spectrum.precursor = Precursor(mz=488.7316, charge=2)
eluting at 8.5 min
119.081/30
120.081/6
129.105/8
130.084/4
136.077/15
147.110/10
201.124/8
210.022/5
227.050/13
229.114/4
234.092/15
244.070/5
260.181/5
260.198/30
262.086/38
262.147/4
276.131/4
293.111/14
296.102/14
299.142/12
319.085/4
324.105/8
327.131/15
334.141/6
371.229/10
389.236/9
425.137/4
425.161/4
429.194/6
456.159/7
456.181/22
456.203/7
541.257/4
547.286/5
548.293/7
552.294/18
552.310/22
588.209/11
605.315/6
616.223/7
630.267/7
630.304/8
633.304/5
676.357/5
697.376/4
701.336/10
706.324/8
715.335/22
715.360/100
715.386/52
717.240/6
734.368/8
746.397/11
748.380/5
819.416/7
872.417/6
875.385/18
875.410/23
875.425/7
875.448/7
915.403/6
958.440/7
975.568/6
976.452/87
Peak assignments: 147.110 [y(1) +K], 260.198 [y(2) +I], 389.236 [y(3) +E], 552.310 [y(4) +Y], 715.360 [y(5) +Y], 875.385 [y(6) +C[Carbamidomethyl]], 262.086 [b(2) +TC[Carbamidomethyl]], 588.209 [b(4) +YY], 717.240 [b(5) +E], 130.084 [y(1)-17], 371.229 [y(3)-18], 429.194 [y(6)-18^2+], 244.070 [b(2)-18], 234.092 [a(2)], 136.077 [Imm-Y]
Best hit: TC[Carbamidomethyl]YYEIK
ID confidence: almost certain
Modified residues: carbamidomethylation on C2
Calculated monoisotopic mass: 975.4372 Da
Share of listed intensity explained: 35%
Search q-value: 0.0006
Observed mass: 975.449 Da

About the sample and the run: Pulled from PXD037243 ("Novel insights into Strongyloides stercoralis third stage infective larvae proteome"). Derived from Strongyloides stercoralis. Experimental condition: material: infective third-stage larvae (iL3); time: 3 days agar plate culture; extract: RapiGest SF in TEAB lysate, tryptic digest. Proteins were subjected to digestion with trypsin. The instrument used was TripleTOF 5600.